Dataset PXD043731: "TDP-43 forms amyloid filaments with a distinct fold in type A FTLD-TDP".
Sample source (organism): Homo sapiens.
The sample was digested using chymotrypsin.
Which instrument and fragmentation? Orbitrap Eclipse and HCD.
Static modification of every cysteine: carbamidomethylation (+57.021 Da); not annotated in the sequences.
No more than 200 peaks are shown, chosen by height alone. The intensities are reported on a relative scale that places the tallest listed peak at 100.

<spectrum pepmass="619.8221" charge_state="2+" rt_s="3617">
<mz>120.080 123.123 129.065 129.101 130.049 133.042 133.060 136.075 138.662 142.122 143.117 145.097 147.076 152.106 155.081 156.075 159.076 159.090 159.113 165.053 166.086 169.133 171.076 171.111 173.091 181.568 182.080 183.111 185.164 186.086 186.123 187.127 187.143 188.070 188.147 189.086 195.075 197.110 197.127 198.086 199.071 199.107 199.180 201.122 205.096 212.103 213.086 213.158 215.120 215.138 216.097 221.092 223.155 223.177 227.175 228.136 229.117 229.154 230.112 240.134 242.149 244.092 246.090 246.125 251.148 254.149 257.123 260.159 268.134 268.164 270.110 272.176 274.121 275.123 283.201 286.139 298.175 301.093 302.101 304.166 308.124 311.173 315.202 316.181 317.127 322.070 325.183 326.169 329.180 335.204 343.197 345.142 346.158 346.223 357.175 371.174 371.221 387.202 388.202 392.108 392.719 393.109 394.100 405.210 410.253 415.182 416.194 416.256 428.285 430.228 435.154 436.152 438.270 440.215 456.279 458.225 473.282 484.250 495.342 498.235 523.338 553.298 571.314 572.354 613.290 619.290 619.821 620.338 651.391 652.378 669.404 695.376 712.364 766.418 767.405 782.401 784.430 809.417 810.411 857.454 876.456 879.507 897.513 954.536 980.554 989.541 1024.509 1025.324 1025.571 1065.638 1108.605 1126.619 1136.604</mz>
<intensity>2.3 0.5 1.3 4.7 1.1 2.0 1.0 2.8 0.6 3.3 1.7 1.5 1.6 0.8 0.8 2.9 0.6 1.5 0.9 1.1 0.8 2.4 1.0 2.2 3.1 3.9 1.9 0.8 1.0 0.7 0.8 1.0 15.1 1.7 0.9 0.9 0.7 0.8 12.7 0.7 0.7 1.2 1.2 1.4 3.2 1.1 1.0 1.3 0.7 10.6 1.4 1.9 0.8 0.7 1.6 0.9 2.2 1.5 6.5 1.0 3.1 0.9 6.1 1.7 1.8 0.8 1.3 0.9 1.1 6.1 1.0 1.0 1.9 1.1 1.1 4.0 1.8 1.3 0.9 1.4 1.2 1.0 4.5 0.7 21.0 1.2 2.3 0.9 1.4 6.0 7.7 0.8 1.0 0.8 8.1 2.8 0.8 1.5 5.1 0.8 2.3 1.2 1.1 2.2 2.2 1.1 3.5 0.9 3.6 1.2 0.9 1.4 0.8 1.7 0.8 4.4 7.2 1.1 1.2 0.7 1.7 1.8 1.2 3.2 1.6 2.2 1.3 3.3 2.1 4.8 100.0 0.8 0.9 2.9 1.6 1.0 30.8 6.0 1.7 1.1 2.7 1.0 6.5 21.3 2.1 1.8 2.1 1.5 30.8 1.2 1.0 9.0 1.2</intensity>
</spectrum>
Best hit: TLTNPVENLTH - 0.85
Molecular formula: C53H87N15O19
Monoisotopic mass: 1237.6303 Da
Precursor mass error: -0.5 ppm
Intensity explained: 12%
From protein: Dynactin subunit 4 (DCTN4, Q9UJW0)
Protein positions: 328-338
Observed mass: 1237.630 Da
Cleavage: one end was not made by the enzyme
What each peak is:
156.075  y1
187.143  a2
188.147  a2 isotope
197.127  b2-H2O
215.138  b2
257.123  y2
298.175  b3-H2O
405.210  y7++
430.228  b4
484.250  y4
613.290  y5
619.821  p++
712.364  y6
809.417  y7
1024.509  y9